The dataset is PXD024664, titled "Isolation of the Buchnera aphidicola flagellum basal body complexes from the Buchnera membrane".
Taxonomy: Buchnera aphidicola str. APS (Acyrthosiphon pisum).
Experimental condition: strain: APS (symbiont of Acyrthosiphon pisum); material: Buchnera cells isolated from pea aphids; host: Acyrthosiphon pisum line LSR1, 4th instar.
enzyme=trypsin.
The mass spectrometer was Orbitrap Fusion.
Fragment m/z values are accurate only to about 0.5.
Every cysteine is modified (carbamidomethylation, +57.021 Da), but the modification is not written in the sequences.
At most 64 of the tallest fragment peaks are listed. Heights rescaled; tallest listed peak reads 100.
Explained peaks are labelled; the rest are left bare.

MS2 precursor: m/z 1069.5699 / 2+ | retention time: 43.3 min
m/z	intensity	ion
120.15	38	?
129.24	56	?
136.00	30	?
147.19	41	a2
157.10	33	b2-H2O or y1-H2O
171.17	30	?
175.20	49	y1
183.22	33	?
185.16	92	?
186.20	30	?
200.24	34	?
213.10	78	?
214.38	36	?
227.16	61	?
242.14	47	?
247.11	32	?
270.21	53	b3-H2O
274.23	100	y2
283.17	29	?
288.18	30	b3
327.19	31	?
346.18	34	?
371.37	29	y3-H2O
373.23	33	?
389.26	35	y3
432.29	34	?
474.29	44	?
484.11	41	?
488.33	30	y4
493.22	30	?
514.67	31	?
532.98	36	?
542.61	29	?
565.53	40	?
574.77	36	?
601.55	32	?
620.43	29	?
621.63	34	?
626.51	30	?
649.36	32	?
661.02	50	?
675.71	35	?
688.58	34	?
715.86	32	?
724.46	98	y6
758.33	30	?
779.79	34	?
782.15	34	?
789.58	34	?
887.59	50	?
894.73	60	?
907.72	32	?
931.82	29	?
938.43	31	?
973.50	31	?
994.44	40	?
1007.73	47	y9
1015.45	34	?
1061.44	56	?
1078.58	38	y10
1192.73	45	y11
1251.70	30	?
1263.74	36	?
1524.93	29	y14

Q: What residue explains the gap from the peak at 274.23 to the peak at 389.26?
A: The residue matching the gap of 115.03 is aspartate (D), residue mass 115.03.

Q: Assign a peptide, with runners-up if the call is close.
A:
- SSLINVNSMNALGIHVVDVR	confident